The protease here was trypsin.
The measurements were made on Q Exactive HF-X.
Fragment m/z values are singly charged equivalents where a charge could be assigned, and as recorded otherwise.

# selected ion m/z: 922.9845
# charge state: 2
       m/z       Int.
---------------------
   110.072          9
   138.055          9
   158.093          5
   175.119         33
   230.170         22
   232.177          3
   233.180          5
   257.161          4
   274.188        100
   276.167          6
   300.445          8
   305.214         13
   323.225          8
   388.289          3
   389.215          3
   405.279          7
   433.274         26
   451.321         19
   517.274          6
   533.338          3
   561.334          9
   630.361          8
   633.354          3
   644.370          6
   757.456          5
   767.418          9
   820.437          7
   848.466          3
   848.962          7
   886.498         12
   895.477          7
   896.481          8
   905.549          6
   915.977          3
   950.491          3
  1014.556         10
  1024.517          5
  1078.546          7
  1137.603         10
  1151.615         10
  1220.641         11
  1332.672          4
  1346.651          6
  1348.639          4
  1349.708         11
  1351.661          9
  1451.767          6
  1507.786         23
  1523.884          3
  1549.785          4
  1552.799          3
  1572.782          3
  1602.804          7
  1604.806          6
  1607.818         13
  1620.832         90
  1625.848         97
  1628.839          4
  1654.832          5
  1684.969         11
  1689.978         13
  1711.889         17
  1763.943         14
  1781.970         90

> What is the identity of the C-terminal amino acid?
Arginine [R].

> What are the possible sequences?
[TMTpro]-QQM[Oxidation]LEQHLQDVR
P(correct): 99%

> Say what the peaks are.
m/z 110.07: Imm-H
m/z 158.09: y1-NH3
m/z 175.12: y1
m/z 257.16: y2-NH3
m/z 274.19: y2
m/z 305.21: whole tag
m/z 389.22: y3
m/z 405.28: a1
m/z 433.27: b1
m/z 517.27: y4
m/z 533.34: a2
m/z 561.33: b2
m/z 630.36: y5
m/z 644.37: b3-CH4SO
m/z 757.46: b4-CH4SO
m/z 767.42: y6
m/z 886.50: b5-CH4SO
m/z 895.48: y7
m/z 950.49: b5
m/z 1014.56: b6-CH4SO
m/z 1024.52: y8
m/z 1078.55: b6
m/z 1137.60: y9
m/z 1151.62: b7-CH4SO
m/z 1220.64: y10-CH4SO
m/z 1507.79: b10-CH4SO